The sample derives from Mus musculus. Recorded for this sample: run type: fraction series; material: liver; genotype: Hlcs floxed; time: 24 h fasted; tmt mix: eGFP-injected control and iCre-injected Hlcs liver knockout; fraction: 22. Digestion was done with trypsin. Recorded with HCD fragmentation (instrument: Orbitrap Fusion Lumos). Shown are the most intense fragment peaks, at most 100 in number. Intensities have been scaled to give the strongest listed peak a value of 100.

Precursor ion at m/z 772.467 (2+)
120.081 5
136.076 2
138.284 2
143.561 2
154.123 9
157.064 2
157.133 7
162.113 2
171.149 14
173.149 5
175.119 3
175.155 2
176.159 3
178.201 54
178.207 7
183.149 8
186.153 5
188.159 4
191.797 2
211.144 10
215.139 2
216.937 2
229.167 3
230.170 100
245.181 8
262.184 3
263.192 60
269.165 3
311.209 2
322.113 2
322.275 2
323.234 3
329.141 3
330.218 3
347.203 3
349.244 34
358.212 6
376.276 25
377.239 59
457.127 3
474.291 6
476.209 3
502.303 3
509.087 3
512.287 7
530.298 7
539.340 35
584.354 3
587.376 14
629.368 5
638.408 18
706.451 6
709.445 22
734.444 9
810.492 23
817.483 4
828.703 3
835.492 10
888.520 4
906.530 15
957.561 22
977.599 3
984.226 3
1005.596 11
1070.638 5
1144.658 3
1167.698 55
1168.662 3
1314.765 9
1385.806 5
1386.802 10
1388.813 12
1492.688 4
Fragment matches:
y1 +K[+229.1629] 376.28
y2 +Y 539.34
y3 +V 638.41
y4 +A 709.45
y5 +T 810.49
y6 +F 957.56
y7 +L 1070.64
y8 +P 1167.70
y8^2 584.35
b1 +[+229.1629]-F 377.24
b2 +P 474.29
b3 +L 587.38
b4 +F 734.44
b5 +T 835.49
b6 +A 906.53
b7 +V 1005.60
b8 +Y 1168.66
b5-H2O 817.48
b6-H2O 888.52
a1 349.24
a4 706.45
a7 977.60
internal PL-CO 183.15
internal PL 211.14
internal PLF 358.21
internal PLFTA 530.30
internal PLFTAV 629.37
Imm-F 120.08
Imm-Y 136.08
cleaved tag 230.17
Top hit: [+229.1629]-FPLFTAVYK[+229.1629], probability 0.99
PTMs: a TMT 6/10/11-plex tag on the N-terminus and a TMT 6/10/11-plex tag on K9 | Calculated monoisotopic mass: 1542.9216 Da | Matched intensity: 65% | Bond coverage: 8 of 8 | From protein: Glycerol-3-phosphate dehydrogenase [NAD(+)], cytoplasmic (Gpd1, P13707) | Protein's organism: Mus musculus | Order taken from the database: none